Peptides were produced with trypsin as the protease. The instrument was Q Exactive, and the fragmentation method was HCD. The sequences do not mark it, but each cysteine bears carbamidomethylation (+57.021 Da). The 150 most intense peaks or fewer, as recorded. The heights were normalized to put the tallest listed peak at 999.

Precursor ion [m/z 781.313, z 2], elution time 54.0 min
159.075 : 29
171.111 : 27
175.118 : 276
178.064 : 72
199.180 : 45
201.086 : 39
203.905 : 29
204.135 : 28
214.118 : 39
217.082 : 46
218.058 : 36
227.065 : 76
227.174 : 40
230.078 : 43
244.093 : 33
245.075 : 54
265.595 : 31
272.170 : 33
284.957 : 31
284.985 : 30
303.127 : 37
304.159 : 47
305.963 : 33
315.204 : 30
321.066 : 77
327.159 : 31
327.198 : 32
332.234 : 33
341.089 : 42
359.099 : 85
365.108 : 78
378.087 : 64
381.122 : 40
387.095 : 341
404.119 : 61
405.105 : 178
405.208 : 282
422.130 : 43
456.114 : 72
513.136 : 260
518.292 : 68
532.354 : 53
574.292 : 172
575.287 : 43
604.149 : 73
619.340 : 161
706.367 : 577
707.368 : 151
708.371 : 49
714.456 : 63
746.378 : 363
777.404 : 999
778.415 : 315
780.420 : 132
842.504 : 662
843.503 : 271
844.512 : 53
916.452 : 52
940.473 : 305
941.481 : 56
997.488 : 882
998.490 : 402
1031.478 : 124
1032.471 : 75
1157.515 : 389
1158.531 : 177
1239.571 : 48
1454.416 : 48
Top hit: EDCCGYASTITER 0.99
Modified residues: only the fixed ones
Monoisotopic mass: 1560.6185 Da
Bond coverage: 11 of 12
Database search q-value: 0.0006
Observed mass: 1560.611 Da
Peak identities: AS internal 159.075, y1 175.118, a2 217.082, CG internal 218.058, b2-H2O 227.065, b2 245.075, y2 304.159, CC internal 321.066, CCG internal 378.087, CGY internal 381.122, b3-H2O 387.095, b3 405.105, y3 405.208, y4 518.292, b5-H2O 604.149, y5 619.340, y6 706.367, y6 13C 707.368, y6 13C2 708.371, y7 777.404, y8 940.473, y8 13C 941.481, y9 997.488, y9 13C 998.490, y10 1157.515